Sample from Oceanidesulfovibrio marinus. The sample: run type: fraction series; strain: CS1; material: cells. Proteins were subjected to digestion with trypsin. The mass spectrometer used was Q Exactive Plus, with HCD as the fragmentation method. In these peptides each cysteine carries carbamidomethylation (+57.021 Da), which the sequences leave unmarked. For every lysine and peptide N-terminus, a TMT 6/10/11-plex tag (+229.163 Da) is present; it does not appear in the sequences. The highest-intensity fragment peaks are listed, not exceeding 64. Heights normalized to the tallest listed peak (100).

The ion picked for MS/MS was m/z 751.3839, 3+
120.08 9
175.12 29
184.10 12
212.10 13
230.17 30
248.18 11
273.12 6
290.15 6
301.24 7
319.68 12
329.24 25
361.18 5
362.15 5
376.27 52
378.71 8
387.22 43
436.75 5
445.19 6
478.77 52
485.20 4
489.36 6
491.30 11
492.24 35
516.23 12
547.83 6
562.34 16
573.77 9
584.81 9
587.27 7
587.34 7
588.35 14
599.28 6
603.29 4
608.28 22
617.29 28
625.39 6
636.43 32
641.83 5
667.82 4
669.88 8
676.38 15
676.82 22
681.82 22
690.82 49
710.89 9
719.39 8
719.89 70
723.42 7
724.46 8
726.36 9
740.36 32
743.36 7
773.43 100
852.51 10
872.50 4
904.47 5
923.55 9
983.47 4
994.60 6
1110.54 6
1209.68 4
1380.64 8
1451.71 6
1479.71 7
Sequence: RHDETDYSFVPNADK, 99%
Mods: only the fixed ones; Calculated mass: 2251.1275 Da; Error: +1.0 ppm; Intensity explained: 53%; Cleavages seen: 10 of 14; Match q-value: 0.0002; Source protein: TrkA family potassium uptake protein (DQK91_08465, A0A6P1ZL08); Protein positions: 182-196; Measured neutral mass: 2251.130 Da; Residues the ladder does not order: R1-D3, E4-D6
Explained peaks: 120.08: Imm-F | 212.10: internal PN | 230.17: tag ion | 319.68: b3++ | 376.27: y1 | 378.71: y5-NH3++ | 387.22: y5++ | 436.75: y6++ | 491.30: y2 | 492.24: b6++ | 562.34: y3 | 573.77: b7++ | 608.28: b8-H2O++ | 617.29: b8++ | 676.38: y4 | 681.82: b9-H2O++ | 690.82: b9++ | 740.36: b10++ | 773.43: y5 | 872.50: y6 | 983.47: b6 | 1380.64: b9 | 1451.71: a10 | 1479.71: b10